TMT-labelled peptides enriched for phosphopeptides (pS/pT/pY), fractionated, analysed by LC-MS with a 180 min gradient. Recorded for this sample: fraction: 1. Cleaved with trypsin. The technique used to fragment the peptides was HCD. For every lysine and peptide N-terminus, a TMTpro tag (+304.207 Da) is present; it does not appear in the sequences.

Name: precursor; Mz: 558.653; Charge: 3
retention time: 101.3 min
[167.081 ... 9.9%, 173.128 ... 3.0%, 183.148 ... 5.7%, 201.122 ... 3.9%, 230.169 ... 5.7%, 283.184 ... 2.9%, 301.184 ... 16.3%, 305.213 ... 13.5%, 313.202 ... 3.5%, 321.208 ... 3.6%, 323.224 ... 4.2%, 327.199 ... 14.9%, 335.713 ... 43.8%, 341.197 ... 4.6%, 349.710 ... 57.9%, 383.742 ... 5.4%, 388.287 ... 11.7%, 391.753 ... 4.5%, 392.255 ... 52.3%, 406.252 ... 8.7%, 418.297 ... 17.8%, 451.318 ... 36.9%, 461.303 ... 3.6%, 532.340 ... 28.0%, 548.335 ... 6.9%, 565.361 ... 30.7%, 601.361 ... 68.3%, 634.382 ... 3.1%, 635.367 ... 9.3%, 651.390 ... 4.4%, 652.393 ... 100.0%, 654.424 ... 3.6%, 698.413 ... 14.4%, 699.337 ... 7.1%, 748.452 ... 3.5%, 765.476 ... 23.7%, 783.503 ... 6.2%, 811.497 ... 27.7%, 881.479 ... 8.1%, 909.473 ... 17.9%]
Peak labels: 451.318 (y1 +K), 565.361 (y2 +N), 283.184 (y2++), 652.393 (y3 +S), 765.476 (y4 +L), 418.297 (b1 +L), 532.340 (b2 +N), 699.337 (b3 +S(ph)), 909.473 (b5 +PL), 548.335 (y2-NH3), 634.382 (y3-H2O), 635.367 (y3-NH3), 748.452 (y4-NH3), 601.361 (b3-H3PO4), 698.413 (b4-H3PO4), 811.497 (b5-H3PO4), 881.479 (a5), 173.128 (LS-CO internal), 201.122 (LS internal), 305.213 (whole tag)
Interpretation: LNS(ph)PLLSNK
ID confidence: 99%
Molecular formula: C59[13C]14H127N14[15N]4O23P; Calculated monoisotopic mass: 1672.9410 Da; Intensity explained: 61%; Residues the ladder does not order: P4-L5